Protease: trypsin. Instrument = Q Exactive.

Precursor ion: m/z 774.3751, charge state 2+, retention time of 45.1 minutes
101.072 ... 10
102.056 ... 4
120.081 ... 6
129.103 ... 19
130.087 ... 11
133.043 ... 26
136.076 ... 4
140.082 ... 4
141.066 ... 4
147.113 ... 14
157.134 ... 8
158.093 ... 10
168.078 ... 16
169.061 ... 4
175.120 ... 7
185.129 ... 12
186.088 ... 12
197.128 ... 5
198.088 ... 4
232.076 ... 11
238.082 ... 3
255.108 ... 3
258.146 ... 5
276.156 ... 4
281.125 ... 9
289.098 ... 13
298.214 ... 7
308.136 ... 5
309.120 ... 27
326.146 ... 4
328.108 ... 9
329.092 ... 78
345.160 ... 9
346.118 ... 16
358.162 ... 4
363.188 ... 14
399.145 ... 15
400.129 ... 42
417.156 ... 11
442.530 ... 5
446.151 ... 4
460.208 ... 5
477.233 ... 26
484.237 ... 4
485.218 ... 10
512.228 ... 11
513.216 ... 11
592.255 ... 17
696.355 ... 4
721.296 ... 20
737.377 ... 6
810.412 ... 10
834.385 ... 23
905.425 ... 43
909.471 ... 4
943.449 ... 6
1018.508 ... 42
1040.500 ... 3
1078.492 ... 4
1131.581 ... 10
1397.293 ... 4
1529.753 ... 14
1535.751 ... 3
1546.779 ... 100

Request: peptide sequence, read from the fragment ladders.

At charge 2+, a precursor m/z of 774.3751 gives a neutral mass of 1546.736 Da.

Here is the y series, read from the C-terminus and starting from water plus a proton (19.018):
y1 147.113: +128.095 = K
y2 276.156: +129.043 = E
y3 363.188: +87.032 = S
y4 477.233: +114.045 = N
y5 592.255: +115.022 = D
y6 721.296: +129.041 = E
y7 834.385: +113.089 = L/I
y8 905.425: +71.040 = A
y9 1018.508: +113.083 = L/I
y10 1131.581: +113.073 = L/I
Gap from the last y ion to MH+: 416.16 = an unassigned stretch

Reading the b ions from the N-terminus, with a proton (1.007) as the start:
b2 186.088: +185.081 = tentatively A + N, or G + Q, order unknown
b3 346.118: +160.030 = C(+57.02)
b4 417.156: +71.038 = A

That gives [gap 185.081]C(cam)ALLALEDNSEK; these steps do not settle the rest. Mass does not tell L from I, so L stands for either.

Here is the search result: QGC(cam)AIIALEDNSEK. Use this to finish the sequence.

185.081 Da is QG, whose residues add up to 185.080.
Calculated mass 1546.730 Da; observed 1546.736 Da.

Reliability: 0.99
Peak assignments: 147.11 y1 | 276.16 y2 | 363.19 y3 | 477.23 y4 | 592.26 y5 | 721.30 y6 | 834.39 y7 | 905.43 y8 | 1018.51 y9 | 1131.58 y10 | 186.09 b2 | 346.12 b3 | 417.16 b4 | 129.10 y1-H2O | 130.09 y1-NH3 | 258.15 y2-H2O | 460.21 y4-NH3 | 168.08 b2-H2O | 169.06 b2-NH3 | 328.11 b3-H2O | 329.09 b3-NH3 | 399.15 b4-H2O | 400.13 b4-NH3 | 512.23 b5-H2O | 513.22 b5-NH3 | 696.36 b7-H2O | 810.41 b8-NH3 | 101.07 a1 | 158.09 a2 | 157.13 internal AI-CO | 185.13 internal AI | 232.08 internal C(cam)A | 289.10 internal GC(cam)A | 298.21 internal AII | 345.16 internal C(cam)AI | 358.16 internal LED | 446.15 internal EDNS | 102.06 Imm-E | 133.04 Imm-C(cam)